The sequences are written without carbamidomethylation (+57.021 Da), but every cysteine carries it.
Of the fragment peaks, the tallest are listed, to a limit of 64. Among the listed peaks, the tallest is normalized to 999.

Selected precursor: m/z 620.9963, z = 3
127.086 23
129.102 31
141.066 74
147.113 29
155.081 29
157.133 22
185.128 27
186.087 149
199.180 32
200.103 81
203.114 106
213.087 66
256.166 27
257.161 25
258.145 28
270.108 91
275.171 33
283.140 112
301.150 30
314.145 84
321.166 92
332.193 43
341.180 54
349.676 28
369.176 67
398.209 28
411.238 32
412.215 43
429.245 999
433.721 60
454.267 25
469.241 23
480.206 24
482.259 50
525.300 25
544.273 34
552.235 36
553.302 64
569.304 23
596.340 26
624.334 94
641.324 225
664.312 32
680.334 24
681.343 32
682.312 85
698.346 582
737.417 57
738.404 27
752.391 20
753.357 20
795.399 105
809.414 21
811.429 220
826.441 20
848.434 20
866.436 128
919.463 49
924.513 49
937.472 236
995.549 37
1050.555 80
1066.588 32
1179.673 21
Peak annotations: y1 (147.11), y2 (275.17), y3 (332.19), y4 (429.25), y5 (544.27), y6 (641.32), y6++ (321.17), y7 (698.35), y7++ (349.68), y8 (811.43), y9 (924.51), y10 (995.55), y11 (1066.59), y12 (1179.67), b3 (186.09), b4 (314.15), b8 (682.31), b9 (795.40), b10 (866.44), b11 (937.47), b12 (1050.56), y1-H2O (129.10), y2-H2O (257.16), y2-NH3 (258.15), y4-NH3 (412.22), y7-H2O (680.33), b11-H2O (919.46), int(GP-CO) (127.09), int(GP) (155.08), int(LA-CO) (157.13), int(LA) (185.13), int(AQ) (200.10), int(PD) (213.09), int(LAA) (256.17), int(PDG) (270.11), int(PGQ) (283.14), int(PDGV) (369.18), int(PDGVL) (482.26)
Top candidate: GGAQPDGVLAALLGPDPGQK
Chance of being right: 0.99
Calculated monoisotopic mass: 1859.9741 Da
Share of listed intensity explained: 80%
Bond coverage: 14 of 19
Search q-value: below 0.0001
Protein match: Collagen alpha-1(XXVI) chain (COL26A1, Q96A83)
Location: 413-432

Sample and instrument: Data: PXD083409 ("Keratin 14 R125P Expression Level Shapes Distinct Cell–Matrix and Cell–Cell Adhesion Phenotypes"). Taxon: Homo sapiens. Recorded for this sample: material: integrin adhesion complexes from keratinocytes; time: 72 h culture; extract: DTBP-crosslinked integrin adhesion complex isolation, in-gel trypsin digestion. Protein cleavage by trypsin. The experiment used Q Exactive HF as its mass spectrometer.